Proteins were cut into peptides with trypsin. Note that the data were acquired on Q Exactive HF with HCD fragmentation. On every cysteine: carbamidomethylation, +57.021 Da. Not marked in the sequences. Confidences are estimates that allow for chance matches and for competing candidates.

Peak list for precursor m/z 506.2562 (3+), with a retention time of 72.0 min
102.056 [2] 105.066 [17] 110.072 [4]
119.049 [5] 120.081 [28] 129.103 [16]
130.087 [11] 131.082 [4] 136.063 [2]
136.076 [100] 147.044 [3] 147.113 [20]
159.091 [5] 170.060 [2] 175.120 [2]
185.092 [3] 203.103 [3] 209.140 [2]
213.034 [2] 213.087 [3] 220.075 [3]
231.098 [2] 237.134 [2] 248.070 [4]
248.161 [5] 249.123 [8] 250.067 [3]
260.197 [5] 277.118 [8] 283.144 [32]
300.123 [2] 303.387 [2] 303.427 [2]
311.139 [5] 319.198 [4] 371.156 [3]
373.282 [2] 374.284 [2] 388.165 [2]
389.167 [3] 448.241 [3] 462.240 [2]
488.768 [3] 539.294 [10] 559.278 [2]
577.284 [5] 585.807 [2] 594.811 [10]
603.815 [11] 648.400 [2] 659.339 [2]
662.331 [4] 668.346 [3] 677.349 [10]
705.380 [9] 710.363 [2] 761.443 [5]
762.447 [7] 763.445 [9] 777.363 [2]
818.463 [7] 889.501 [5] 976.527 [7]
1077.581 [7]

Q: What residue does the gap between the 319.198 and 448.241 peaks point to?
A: A residue mass of 129.043, that of glutamate (E), matches the observed gap of 129.043.

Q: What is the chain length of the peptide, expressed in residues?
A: The peptide has 13 residues.

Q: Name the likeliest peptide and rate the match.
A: YFETSALKEEATK (confident)

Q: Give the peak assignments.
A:
| m/z | ion |
|---|---|
| 102.056 | imm(E) |
| 120.081 | imm(F) |
| 129.103 | y1-18 |
| 130.087 | y1-17 |
| 136.076 | imm(Y) |
| 147.113 | y1 |
| 203.103 | internal-ET-28 |
| 213.087 | internal-ET-18 |
| 231.098 | internal-ET |
| 248.161 | y2 |
| 249.123 | internal-FE-28 |
| 277.118 | internal-FE |
| 283.144 | a2 |
| 311.139 | b2 |
| 319.198 | y3 |
| 389.167 | internal-ETSA |
| 448.241 | y4 |
| 488.768 | y9^2+ |
| 539.294 | y10^2+ |
| 559.278 | y5-18 |
| 577.284 | y5 |
| 594.811 | y11-18^2+ |
| 603.815 | y11^2+ |
| 668.346 | y12-18^2+ |
| 677.349 | y12^2+ |
| 705.380 | y6 |
| 818.463 | y7 |
| 889.501 | y8 |
| 976.527 | y9 |
| 1077.581 | y10 |